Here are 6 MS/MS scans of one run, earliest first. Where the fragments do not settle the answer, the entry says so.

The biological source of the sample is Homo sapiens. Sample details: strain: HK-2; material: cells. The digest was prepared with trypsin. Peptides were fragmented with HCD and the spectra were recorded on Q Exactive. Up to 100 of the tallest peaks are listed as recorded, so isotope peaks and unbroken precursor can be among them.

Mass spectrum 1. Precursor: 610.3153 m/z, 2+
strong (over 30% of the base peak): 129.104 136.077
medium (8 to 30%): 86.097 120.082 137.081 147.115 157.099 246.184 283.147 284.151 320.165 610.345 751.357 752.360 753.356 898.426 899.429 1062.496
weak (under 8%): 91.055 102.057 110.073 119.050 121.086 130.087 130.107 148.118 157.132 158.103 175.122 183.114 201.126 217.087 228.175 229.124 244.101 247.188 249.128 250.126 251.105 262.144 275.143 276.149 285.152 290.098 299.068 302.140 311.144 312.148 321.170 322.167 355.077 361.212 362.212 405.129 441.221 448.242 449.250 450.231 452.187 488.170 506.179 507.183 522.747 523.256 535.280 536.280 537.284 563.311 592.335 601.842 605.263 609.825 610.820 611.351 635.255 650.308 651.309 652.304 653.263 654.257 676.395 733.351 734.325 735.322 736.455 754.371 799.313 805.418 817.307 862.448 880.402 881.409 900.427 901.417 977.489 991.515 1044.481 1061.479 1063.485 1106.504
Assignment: LDEGEISTIDK
Probability correct: 90%
Species: Homo sapiens
Measured neutral mass: 1218.616 Da
Peak assignments:
147.115,y1
262.144,y2
563.311,y5
676.395,y6
805.418,y7
862.448,y8
991.515,y9
1106.504,y10
229.124,b2
129.104,y1-H2O
130.087,y1-NH3
201.126,a2
86.097,imm(L/I)
102.057,imm(E)
130.107,y1-H2O isotope
148.118,y1 isotope

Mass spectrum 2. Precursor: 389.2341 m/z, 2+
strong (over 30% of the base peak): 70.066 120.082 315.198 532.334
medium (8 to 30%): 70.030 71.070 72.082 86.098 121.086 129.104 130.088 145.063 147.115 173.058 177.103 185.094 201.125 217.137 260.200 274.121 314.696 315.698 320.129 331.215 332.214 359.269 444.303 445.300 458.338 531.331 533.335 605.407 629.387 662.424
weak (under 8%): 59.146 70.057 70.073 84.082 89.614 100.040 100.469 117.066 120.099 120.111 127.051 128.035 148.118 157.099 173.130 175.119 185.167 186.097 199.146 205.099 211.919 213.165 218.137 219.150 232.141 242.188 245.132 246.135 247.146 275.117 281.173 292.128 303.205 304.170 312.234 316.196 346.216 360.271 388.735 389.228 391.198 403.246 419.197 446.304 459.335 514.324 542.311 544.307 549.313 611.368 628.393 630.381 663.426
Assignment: GDFVVLK
Probability correct: 95%
Species: Homo sapiens
Measured neutral mass: 776.454 Da
Peak assignments:
147.115,y1
260.200,y2
359.269,y3
458.338,y4
605.407,y5
303.205,y5^2
173.058,b2
320.129,b3
419.197,b4
129.104,y1-H2O
130.088,y1-NH3
242.188,y2-H2O
145.063,a2
292.128,a3
346.216,internal FVV
72.082,imm(V)
84.082,imm(K-NH3)
86.098,imm(L/I)
120.082,imm(F)
121.086,imm(F) isotope
148.118,y1 isotope
360.271,y3 isotope

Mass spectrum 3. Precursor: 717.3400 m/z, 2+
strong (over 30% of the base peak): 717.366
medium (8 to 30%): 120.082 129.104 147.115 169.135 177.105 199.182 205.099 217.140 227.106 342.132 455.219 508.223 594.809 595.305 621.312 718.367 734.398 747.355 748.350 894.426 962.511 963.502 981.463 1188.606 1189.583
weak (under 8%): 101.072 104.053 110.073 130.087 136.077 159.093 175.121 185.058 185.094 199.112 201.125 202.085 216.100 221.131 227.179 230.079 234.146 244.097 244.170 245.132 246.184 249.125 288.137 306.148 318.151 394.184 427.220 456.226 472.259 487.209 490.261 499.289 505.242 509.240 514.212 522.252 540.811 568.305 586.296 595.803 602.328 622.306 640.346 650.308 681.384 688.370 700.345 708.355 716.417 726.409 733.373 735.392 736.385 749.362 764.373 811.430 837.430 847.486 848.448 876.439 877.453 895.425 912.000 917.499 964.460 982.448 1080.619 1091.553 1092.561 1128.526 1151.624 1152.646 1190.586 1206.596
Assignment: GFTFSFPC[Carbamidomethyl]QQSK
Probability correct: 99%
Species: Homo sapiens
Measured neutral mass: 1432.665 Da
Peak assignments:
147.115,y1
234.146,y2
490.261,y4
650.308,y5
747.355,y6
894.426,y7
981.463,y8
1128.526,y9
205.099,b2
306.148,b3
129.104,y1-H2O
130.087,y1-NH3
472.259,y4-H2O
288.137,b3-H2O
177.105,a2
514.212,internal PC[Carbamidomethyl]QQ
101.072,imm(Q)
120.082,imm(F)
895.425,y7 isotope

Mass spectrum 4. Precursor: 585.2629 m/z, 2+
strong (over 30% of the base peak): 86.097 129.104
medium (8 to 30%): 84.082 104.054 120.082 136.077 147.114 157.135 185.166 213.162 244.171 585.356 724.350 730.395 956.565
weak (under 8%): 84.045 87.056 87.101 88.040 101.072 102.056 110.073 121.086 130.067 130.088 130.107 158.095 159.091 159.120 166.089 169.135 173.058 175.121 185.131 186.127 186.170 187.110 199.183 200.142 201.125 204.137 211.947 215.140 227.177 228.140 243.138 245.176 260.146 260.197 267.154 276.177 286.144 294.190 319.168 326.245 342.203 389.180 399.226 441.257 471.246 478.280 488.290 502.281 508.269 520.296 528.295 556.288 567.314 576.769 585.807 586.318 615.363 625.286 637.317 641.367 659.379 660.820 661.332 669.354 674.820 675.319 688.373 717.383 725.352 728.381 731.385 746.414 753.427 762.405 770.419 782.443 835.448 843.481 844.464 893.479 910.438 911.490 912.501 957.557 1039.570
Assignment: DGSWSEWFR
Probability correct: 85%
Runners-up: something unlisted (15%)
Species: Homo sapiens
Measured neutral mass: 1168.511 Da
Peak assignments:
175.121,y1
508.269,y3
637.317,y4
724.350,y5
910.438,y6
173.058,b2
158.095,y1-NH3
88.040,a1
84.045,imm(E-H2O)
102.056,imm(E)
120.082,imm(F)
159.091,imm(W)
121.086,imm(F) isotope
725.352,y5 isotope

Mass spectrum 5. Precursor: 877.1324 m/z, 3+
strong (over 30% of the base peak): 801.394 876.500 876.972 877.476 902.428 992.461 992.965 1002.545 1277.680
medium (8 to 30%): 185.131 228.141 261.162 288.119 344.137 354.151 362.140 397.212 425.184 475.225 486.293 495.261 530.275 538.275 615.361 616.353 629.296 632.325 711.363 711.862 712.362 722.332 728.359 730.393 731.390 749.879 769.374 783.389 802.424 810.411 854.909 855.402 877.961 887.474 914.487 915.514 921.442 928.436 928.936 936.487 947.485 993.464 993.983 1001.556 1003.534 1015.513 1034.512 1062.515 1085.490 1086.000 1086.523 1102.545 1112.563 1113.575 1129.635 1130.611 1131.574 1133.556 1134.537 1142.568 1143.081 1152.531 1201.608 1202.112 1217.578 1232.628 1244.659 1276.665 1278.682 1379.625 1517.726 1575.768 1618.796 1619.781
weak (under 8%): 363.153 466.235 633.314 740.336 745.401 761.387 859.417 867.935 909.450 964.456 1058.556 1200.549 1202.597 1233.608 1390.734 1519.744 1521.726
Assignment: AIADTGANVVVTGGK[Carbamyl]VADMALHYANK
Probability correct: 40%
Runners-up: something unlisted (60%)
Measured neutral mass: 2628.375 Da
Peak assignments:
261.162,y2
495.261,y4
632.325,y5
745.401,y6
947.485,y8
1062.515,y9
1133.556,y10
1232.628,y11
1517.726,y14
1618.796,y15
1015.513,y19^2
185.131,b2
728.359,y6-NH3
801.394,y15-NH3^2
1233.608,b25-NH3^2

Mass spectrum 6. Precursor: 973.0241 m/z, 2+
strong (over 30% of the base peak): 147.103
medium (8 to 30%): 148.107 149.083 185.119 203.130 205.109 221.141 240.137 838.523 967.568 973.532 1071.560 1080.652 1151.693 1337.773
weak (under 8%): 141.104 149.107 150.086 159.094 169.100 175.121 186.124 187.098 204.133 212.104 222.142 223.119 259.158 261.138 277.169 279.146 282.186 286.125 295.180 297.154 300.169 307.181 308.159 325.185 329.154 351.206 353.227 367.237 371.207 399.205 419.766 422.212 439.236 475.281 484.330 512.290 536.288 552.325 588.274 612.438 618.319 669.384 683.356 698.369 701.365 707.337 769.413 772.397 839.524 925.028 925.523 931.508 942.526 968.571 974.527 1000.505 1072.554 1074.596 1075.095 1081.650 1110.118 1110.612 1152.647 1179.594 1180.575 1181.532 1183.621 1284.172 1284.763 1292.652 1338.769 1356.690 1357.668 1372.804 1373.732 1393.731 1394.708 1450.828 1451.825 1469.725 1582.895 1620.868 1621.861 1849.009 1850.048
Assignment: NPLNITLPFSFIDYYK
Probability correct: 75%
Runners-up: something unlisted (25%)
Measured neutral mass: 1944.034 Da
Peak assignments:
588.274,y4
701.365,y5
1179.594,y9
1292.652,y10
1393.731,y11
1620.868,y13
212.104,b2
325.185,b3
439.236,b4
552.325,b5
683.356,y5-H2O
307.181,b3-H2O
308.159,b3-NH3
422.212,b4-NH3
1621.861,y13 isotope